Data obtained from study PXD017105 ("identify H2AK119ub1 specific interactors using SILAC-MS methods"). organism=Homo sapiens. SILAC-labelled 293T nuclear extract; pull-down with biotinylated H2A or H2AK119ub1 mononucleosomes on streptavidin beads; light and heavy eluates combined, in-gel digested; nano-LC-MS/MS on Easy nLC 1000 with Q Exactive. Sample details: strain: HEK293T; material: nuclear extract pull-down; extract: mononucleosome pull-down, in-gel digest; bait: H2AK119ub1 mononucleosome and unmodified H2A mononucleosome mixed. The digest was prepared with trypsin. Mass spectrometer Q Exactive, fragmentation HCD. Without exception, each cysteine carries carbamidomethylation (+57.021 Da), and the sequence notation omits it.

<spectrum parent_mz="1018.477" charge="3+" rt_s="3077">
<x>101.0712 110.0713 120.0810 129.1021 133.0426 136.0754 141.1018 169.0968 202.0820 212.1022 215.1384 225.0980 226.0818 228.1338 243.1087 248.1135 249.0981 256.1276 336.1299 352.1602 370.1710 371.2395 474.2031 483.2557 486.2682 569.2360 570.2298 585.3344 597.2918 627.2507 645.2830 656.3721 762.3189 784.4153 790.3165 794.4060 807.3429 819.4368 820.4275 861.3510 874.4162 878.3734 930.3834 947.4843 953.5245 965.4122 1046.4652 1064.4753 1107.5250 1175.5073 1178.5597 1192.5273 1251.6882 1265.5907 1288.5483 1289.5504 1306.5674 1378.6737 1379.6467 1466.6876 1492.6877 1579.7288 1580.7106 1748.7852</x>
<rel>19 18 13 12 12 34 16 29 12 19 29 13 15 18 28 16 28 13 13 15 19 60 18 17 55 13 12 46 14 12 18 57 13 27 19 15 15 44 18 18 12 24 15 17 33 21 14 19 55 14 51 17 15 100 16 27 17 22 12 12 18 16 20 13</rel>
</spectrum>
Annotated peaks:
ion	m/z
a1	101.0712
imm. H	110.0713
imm. F	120.0810
imm. C(cam)	133.0426
imm. Y	136.0754
PA-CO internal	141.1018
PA internal	169.0968
SN internal	202.0820
NP internal	212.1022
y2	215.1384
HS internal	225.0980
VQ internal	228.1338
QN internal	243.1087
b2-H2O	248.1135
b2-NH3	249.0981
PAS internal	256.1276
b3-NH3	336.1299
NPAS internal	370.1710
y3	371.2395
b9-H2O++	474.2031
PASNL internal	483.2557
y4	486.2682
b5-H2O	569.2360
b5-NH3	570.2298
y5	585.3344
b6-NH3	627.2507
b12-NH3++	645.2830
y6	656.3721
b7-NH3	790.3165
b7	807.3429
y7	819.4368
b8-NH3	861.3510
y16++	874.4162
b8	878.3734
y8	947.4843
b9	965.4122
b10-H2O	1046.4652
b10	1064.4753
y9	1107.5250
b11-NH3	1175.5073
y10	1178.5597
b11	1192.5273
y11	1265.5907
b12-H2O	1288.5483
b12-NH3	1289.5504
b12	1306.5674
y12	1378.6737
y14	1579.7288
Plausible peptides:
1. QHSSFGYASVQNPASNLSACQYAVDRPV, probability 99%
Modifications: only the fixed ones
Calculated mass: 3052.4097 Da
Explained intensity: 82%
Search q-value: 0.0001
Protein match: Pituitary homeobox 2 (PITX2, Q99697)
Residues: 290-317
Taxon: Homo sapiens
Precursor neutral mass: 3052.409 Da
Order not fixed by the main ion series: Q1-Y7, P13-A14, S15-N16, P27-V28